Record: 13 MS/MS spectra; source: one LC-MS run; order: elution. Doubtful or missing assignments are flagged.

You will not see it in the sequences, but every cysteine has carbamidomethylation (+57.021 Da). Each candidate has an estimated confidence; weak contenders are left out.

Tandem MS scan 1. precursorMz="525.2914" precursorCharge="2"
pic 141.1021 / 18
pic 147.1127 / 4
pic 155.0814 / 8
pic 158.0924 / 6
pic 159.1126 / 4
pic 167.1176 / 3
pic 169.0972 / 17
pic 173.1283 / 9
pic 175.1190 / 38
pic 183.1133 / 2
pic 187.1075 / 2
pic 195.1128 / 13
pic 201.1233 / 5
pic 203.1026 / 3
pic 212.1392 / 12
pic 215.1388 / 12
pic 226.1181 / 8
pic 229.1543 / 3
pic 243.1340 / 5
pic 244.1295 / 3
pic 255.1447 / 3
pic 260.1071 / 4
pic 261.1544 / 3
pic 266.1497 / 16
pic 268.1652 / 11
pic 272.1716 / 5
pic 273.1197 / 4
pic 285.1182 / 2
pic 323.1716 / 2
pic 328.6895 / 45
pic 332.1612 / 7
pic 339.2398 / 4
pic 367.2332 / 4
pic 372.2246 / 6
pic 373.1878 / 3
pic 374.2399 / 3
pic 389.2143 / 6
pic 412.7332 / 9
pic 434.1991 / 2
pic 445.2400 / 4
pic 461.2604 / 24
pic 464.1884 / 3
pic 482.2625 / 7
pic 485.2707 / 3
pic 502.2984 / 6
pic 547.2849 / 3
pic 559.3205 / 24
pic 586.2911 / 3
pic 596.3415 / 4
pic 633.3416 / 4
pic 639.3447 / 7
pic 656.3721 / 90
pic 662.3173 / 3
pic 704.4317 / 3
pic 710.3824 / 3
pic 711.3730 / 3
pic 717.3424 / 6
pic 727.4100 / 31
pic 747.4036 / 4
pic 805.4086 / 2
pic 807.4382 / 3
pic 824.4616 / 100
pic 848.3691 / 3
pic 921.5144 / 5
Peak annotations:
y(1)-NH3 158.0924
y(1) 175.1190
b(2) 226.1181
b(3) 323.1716
internal-PGVL 367.2332
y(8)++ 412.7332
y(9)++ 461.2604
y(7)-NH3 710.3824
y(7) 727.4100
y(8)-NH3 807.4382
y(8) 824.4616
y(9) 921.5144
Ranked matches: {"QPPGPGVLER": "70%"}

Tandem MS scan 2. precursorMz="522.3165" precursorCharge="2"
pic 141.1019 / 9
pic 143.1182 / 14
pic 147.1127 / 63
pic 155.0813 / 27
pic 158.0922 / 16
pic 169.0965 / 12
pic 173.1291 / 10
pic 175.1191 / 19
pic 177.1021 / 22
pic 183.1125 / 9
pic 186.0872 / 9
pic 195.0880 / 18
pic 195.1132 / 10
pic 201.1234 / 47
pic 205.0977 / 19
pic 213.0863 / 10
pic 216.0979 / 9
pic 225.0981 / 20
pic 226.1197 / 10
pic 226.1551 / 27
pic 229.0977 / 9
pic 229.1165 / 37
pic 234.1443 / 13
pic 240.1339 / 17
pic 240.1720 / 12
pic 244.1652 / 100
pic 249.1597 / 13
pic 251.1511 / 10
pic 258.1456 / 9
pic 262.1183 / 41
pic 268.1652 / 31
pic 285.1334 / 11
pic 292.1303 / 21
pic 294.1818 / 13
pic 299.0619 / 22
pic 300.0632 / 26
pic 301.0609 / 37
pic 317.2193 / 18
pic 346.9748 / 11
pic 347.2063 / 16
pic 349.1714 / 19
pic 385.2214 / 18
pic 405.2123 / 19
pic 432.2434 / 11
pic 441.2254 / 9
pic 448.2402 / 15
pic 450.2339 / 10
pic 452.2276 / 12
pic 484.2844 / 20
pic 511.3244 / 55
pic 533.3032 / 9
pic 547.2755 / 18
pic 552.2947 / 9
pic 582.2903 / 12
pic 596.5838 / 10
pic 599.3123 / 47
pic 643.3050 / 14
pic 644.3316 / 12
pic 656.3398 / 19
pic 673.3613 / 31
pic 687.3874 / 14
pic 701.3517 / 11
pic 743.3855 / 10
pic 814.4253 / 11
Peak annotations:
y(1) 147.1127
y(2)-H2O 226.1551
b(2)-NH3 240.1339
y(2) 244.1652
internal-LPG 268.1652
internal-QYL 405.2123
y(5) 511.3244
b(4) 533.3032
b(6) 687.3874
Ranked matches: {"KQYLPGLPK": "35%"}

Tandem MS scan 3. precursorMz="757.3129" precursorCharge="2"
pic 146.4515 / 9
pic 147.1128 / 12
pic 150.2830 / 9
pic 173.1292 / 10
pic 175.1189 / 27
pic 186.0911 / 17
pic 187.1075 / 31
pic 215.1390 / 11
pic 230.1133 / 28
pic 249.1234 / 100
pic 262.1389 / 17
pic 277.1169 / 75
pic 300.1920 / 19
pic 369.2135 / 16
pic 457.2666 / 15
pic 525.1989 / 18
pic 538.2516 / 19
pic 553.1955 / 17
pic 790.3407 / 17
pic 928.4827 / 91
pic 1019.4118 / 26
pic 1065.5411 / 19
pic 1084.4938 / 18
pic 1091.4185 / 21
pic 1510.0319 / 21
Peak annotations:
y(1) 147.1128
a(2) 249.1234
y(2) 262.1389
b(2) 277.1169
y(4) 538.2516
y(6) 790.3407
y(8) 1019.4118
Ranked matches: {"FEFADNDHFEDK": "90%"}

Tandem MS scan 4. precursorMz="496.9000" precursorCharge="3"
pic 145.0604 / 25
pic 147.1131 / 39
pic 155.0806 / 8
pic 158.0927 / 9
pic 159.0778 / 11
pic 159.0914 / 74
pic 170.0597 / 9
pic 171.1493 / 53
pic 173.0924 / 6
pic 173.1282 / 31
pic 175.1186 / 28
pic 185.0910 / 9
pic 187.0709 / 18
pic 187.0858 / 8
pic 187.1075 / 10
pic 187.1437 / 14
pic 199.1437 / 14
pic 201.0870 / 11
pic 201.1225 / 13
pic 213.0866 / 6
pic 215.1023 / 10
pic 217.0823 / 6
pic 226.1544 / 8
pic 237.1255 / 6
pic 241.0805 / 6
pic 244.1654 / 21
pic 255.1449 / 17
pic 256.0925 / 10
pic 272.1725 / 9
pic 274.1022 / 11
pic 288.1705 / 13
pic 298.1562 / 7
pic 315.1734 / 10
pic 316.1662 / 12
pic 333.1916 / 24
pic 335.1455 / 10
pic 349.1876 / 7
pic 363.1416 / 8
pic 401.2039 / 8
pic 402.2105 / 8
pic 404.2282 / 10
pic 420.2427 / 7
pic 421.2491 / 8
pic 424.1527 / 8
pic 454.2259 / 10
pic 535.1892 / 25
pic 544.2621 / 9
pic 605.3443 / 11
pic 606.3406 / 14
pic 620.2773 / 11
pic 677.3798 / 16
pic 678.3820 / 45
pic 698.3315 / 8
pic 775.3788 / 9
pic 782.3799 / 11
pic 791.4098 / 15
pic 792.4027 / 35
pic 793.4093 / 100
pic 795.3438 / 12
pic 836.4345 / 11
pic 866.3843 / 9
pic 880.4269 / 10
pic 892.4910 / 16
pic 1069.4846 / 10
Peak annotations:
b(2) 145.0604
y(1) 147.1131
immonium W 159.0914
b(3)-H2O 256.0925
b(3) 274.1022
y(2)-NH3 316.1662
y(2) 333.1916
y(3) 404.2282
y(10)++ 544.2621
y(7) 836.4345
Ranked matches: {"SGEQGGHGDIFAWK": "90%"}
Species: Madurella mycetomatis

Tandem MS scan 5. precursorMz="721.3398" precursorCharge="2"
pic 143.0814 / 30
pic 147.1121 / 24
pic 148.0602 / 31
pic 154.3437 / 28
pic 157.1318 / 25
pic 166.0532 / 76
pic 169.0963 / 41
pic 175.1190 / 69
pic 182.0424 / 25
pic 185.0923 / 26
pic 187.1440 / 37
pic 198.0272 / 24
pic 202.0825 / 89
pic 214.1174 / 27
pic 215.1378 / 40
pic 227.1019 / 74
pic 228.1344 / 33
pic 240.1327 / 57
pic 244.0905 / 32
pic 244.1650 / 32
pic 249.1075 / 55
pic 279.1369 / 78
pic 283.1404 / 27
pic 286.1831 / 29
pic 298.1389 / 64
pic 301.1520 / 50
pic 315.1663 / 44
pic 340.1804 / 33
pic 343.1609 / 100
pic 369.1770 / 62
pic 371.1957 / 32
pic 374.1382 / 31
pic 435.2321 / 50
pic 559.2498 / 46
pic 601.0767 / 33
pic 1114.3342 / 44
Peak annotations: no assignments
Ranked matches: unknown

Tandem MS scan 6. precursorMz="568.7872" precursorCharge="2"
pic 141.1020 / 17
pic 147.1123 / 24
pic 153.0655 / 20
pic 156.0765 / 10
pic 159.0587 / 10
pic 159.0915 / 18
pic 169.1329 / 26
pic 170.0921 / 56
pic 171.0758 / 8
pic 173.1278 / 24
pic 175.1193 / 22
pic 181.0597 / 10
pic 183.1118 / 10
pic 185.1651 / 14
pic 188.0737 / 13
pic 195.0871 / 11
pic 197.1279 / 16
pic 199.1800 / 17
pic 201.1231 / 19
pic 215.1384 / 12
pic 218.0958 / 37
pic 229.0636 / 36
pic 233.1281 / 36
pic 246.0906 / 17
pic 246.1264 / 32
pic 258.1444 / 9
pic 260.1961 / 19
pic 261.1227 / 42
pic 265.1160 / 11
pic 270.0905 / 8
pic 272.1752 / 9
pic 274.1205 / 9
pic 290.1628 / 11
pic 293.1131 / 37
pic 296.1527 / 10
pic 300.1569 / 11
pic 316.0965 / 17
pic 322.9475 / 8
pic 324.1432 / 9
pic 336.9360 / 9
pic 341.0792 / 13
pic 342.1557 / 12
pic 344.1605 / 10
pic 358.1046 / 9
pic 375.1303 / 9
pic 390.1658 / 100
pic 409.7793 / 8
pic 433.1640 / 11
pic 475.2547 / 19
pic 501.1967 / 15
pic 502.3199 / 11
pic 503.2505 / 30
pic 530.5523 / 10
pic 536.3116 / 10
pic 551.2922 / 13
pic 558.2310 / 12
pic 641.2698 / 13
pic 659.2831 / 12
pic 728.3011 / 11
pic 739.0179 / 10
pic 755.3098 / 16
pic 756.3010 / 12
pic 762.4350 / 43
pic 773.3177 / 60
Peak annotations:
y(1) 147.1123
a(2) 218.0958
b(2)-NH3 229.0636
b(2) 246.0906
y(2) 260.1961
b(3)-NH3 358.1046
b(3) 375.1303
y(4) 502.3199
y(8)-NH3++ 503.2505
y(6) 762.4350
Ranked matches: {"NMEPYEILK": "70%"}

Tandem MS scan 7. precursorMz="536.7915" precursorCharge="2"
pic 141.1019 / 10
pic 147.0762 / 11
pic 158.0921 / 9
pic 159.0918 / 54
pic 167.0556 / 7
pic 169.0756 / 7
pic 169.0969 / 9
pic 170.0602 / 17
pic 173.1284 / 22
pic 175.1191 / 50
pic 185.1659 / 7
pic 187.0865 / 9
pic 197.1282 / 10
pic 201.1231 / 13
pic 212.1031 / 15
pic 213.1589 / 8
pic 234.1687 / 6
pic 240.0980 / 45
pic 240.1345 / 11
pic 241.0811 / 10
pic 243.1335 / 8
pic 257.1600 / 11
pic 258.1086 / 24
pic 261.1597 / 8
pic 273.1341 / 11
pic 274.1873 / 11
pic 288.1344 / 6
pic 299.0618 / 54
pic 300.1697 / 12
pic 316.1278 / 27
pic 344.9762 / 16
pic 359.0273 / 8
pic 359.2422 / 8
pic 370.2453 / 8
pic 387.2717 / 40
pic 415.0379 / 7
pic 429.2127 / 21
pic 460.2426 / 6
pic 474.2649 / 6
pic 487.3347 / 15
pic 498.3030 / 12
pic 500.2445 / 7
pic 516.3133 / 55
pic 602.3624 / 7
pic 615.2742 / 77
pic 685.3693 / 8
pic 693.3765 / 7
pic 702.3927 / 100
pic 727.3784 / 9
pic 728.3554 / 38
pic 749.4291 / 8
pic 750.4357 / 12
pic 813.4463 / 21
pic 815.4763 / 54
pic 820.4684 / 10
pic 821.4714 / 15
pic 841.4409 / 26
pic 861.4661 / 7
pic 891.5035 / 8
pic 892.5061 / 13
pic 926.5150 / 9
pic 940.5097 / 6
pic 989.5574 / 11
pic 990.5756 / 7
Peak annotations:
y(1)-NH3 158.0921
immonium W 159.0918
y(1) 175.1191
internal-LV-CO 185.1659
internal-LV 213.1589
b(2)-H2O 240.0980
b(2)-NH3 241.0811
internal-EL 243.1335
y(2)-NH3 257.1600
b(2) 258.1086
y(2) 274.1873
internal-WE-CO 288.1344
internal-IW 300.1697
internal-WE 316.1278
y(3)-NH3 370.2453
y(3) 387.2717
internal-IWE 429.2127
y(4)-H2O 498.3030
y(4) 516.3133
y(5)-NH3 685.3693
y(5) 702.3927
y(6) 815.4763
y(7)-NH3 926.5150
Ranked matches: {"EQIWELVR": "99%"}
Species: Madurella mycetomatis

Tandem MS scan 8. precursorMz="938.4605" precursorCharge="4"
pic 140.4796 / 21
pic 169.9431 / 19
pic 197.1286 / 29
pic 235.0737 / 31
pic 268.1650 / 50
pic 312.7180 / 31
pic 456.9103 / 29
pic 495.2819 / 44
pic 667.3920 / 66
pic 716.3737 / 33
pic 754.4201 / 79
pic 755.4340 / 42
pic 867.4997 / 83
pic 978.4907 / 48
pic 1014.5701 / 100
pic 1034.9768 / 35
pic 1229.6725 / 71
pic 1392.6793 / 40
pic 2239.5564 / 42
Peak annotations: no assignments
Ranked matches: unidentified

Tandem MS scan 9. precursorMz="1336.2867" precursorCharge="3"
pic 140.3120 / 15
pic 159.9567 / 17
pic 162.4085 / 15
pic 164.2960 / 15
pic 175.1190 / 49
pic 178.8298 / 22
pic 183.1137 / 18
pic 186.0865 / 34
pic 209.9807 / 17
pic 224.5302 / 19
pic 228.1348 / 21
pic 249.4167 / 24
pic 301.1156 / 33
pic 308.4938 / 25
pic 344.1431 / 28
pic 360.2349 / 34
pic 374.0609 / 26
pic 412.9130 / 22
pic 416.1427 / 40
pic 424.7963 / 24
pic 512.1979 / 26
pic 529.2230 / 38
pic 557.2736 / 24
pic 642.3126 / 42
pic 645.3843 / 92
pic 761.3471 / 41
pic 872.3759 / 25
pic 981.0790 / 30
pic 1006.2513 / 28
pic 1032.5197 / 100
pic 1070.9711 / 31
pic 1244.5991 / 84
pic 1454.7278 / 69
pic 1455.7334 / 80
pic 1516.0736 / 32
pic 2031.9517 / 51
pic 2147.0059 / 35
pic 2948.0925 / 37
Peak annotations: no assignments
Ranked matches: none found

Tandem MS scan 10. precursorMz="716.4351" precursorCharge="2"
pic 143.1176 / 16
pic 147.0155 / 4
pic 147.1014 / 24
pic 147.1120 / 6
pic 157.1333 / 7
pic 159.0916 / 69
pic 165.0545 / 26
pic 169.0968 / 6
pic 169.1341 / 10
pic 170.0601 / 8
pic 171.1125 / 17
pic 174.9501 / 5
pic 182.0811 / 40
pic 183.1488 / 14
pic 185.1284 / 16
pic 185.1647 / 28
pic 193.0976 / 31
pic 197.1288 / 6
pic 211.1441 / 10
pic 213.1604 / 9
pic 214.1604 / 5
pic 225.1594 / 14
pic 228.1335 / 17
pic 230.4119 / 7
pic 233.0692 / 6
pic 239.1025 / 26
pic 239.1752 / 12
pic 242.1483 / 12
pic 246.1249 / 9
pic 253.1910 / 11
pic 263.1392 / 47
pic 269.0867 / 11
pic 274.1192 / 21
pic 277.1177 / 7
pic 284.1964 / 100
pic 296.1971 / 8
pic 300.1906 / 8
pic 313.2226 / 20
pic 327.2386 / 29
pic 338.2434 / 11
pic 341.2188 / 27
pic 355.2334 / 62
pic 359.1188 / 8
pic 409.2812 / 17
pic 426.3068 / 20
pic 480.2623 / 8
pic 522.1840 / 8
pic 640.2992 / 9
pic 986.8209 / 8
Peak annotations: no assignments
Ranked matches: unassigned

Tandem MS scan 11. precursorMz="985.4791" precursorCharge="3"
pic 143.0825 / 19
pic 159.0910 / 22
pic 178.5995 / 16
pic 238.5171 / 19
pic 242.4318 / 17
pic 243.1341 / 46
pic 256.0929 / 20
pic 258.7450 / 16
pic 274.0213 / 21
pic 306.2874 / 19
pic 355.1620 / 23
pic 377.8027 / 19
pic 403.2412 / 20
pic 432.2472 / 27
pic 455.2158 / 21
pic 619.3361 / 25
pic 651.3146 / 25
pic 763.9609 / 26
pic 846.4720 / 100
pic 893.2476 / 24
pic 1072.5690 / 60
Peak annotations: no assignments
Ranked matches: not identified

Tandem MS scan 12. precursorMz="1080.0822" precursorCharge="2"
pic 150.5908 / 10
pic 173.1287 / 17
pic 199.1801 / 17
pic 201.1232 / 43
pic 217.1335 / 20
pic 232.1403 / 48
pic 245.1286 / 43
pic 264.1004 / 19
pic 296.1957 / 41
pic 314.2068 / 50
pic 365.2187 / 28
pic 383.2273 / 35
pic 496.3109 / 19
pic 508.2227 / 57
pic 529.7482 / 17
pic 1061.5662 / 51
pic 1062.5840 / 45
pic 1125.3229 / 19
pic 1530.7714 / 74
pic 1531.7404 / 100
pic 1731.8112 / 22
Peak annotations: no assignments
Ranked matches: unknown

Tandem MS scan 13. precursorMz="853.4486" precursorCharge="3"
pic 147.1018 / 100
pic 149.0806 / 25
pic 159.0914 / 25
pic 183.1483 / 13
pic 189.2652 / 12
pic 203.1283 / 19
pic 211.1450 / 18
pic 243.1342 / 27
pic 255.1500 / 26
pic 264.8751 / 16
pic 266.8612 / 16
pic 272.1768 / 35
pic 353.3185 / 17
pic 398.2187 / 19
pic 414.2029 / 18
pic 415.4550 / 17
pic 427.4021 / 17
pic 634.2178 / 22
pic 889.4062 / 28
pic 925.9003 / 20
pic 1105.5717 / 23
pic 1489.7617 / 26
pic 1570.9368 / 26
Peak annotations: no assignments
Ranked matches: unassigned

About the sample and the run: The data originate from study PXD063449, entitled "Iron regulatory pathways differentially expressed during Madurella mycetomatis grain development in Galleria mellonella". Source species: Madurella mycetomatis. Sample conditions: strain: MM55; material: mycelia; treatment: iron limitation; time: 7 days; medium: iron-deplete yeast nitrogen base with glucose and glutamine, pH 6.5; extract: SDS lysate, FASP tryptic digest. Digest: trypsin. The spectra come from Q Exactive, and fragmentation was by HCD.